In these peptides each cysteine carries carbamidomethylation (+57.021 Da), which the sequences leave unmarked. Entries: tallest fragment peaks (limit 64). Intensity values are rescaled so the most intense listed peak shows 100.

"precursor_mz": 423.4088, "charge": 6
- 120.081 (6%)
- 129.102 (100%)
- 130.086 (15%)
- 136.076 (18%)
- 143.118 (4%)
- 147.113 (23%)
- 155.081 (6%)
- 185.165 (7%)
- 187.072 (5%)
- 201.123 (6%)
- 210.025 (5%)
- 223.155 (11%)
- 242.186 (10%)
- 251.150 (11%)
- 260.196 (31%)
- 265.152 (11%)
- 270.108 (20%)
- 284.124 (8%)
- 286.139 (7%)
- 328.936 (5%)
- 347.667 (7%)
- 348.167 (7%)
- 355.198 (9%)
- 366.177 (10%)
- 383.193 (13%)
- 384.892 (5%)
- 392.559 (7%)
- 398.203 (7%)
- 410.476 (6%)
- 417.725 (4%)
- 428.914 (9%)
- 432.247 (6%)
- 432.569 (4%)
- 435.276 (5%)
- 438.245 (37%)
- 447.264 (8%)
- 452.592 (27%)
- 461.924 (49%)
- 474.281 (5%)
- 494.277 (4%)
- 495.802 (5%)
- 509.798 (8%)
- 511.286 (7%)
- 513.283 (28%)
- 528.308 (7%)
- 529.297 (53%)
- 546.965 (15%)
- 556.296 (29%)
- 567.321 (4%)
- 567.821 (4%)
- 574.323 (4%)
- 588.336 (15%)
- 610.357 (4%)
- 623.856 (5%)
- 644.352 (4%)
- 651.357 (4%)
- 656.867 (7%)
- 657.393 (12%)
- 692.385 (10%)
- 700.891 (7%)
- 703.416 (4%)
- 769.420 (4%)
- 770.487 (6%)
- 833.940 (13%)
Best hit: HLDGRDLLVRHAPGEVIKPGDLK
P(correct): 0.99
Modifications: none
Formula: C112H187N35O32
Theoretical neutral mass: 2534.4081 Da
Share of listed intensity explained: 75%
Bond coverage: 14 of 22
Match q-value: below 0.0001
Protein: DnaJ homolog subfamily A member 2-like (LOC113501015, A0A7E5WAV9)
Residues: 282-304
Protein's organism: Trichoplusia ni
Order not fixed by the main ion series: H1-L2, G4-D6, L7-R10, V16-I17, G20-D21
Peak labels: 129.102 is y1-H2O, 130.086 is y1-NH3, 147.113 is y1, 155.081 is int. PG, 187.072 is int. GE, 223.155 is a2, 242.186 is y2-H2O, 251.150 is b2, 260.196 is y2, 265.152 is y5++, 270.108 is int. PGD, 284.124 is int. PGE, 286.139 is int. LDG, 347.667 is b6++, 348.167 is b3-H2O, 366.177 is b3, 383.193 is int. PGEV, 384.892 is y11+++, 392.559 is b10+++, 398.203 is int. KPGD, 432.247 is y4, 435.276 is y8++, 438.245 is b11+++, 461.924 is b12+++, 494.277 is b13+++, 511.286 is y5-H2O, 513.283 is b14+++, 528.308 is y10++, 529.297 is y5, 556.296 is b15+++, 588.336 is b10++, 656.867 is b11++, 657.393 is y6, 692.385 is b12++, 769.420 is b14++, 833.940 is b15++

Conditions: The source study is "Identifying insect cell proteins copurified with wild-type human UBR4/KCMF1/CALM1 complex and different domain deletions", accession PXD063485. The sample derives from Trichoplusia ni. The enzyme used for digestion was trypsin. Tandem mass spectra were obtained on Orbitrap Exploris 480 by means of HCD fragmentation.